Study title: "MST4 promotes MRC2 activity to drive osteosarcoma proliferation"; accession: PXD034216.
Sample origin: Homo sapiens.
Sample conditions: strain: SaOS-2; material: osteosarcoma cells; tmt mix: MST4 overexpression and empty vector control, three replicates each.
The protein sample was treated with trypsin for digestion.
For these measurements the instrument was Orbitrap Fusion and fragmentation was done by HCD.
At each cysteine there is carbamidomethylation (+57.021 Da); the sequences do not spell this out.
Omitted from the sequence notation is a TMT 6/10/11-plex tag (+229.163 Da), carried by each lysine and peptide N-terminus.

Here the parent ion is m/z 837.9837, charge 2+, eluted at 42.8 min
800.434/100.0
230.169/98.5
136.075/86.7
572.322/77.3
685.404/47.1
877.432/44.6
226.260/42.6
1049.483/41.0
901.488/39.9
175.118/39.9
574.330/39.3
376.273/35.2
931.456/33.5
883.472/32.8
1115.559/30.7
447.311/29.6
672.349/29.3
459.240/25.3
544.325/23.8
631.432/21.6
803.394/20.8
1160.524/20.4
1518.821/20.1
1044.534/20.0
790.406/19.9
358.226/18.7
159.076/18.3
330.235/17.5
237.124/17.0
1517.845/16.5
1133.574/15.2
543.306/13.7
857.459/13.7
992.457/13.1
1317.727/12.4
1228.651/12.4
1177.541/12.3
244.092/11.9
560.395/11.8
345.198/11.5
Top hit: QNAEMQLAIAK - very high
Chemical formula: C67[13C]8H129N17[15N]2O21S
Matched intensity: 33%
Bond coverage: 9 of 10
Order not fixed by the main ion series: N2-A3
Marked peaks:
376.27  y(1)
447.31  y(2)
560.40  y(3)
631.43  y(4)
1317.73  y(10)
358.23  b(1)
543.31  b(3)
672.35  b(4)
803.39  b(5)
931.46  b(6)
1044.53  b(7)
1115.56  b(8)
1228.65  b(9)
330.24  a(1)
230.17  intact tag